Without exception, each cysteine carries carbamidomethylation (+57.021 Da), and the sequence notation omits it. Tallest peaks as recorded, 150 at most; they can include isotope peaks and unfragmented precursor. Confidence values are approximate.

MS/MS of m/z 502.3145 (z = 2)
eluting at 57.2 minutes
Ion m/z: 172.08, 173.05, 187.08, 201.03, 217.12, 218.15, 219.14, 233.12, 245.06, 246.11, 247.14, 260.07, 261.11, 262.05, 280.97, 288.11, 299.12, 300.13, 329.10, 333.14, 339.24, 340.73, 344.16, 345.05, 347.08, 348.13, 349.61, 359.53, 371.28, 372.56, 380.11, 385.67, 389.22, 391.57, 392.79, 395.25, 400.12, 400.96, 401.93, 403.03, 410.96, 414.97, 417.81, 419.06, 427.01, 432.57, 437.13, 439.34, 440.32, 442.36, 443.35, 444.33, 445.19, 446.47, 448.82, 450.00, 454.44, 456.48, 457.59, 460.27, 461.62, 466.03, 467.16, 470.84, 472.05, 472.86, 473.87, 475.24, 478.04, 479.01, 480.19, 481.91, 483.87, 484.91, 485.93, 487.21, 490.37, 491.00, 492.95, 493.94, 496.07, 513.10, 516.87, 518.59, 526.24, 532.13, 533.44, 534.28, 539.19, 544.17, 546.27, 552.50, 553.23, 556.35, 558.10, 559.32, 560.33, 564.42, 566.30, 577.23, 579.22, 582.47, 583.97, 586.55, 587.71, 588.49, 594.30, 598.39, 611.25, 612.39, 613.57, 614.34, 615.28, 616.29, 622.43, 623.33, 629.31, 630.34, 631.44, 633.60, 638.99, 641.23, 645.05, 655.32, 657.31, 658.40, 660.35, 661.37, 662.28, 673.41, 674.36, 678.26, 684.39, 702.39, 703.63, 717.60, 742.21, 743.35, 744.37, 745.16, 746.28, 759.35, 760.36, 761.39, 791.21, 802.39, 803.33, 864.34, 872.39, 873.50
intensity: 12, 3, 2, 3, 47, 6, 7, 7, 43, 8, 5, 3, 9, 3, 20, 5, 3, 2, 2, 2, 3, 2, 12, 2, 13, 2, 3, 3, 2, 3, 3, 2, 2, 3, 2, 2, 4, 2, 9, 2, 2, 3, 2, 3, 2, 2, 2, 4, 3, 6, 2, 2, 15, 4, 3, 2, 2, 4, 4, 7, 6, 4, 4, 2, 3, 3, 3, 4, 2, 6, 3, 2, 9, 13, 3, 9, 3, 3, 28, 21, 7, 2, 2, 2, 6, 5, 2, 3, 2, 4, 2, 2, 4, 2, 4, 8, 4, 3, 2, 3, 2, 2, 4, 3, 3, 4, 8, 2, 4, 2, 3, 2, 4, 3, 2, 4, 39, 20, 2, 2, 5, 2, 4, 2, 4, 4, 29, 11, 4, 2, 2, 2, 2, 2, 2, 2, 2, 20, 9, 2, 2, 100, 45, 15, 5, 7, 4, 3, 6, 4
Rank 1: MIVTVLSLK, probability 0.99
Chemical formula: C46H86N10O12S
Theoretical neutral mass: 1002.6147 Da
Precursor error: -0.3 ppm
Bonds covered: 6 of 8
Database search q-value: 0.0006
Precursor neutral mass: 1002.614 Da
Order not shown by the fragments: M1-I2, L8-K9
Fragment matches:
217.12	a2
245.06	b2
260.07	y2
344.16	b3
347.08	y3
445.19	b4
460.27	y4
526.24	b5-18
544.17	b5
559.32	y5
629.31	a6
657.31	b6
660.35	y6
661.37	y6 M+1
744.37	b7
759.35	y7
760.36	y7 M+1

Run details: Proteolytic enzyme: trypsin. The spectra were recorded with CID fragmentation. Fragment masses are of low resolution, good to about 0.5 m/z.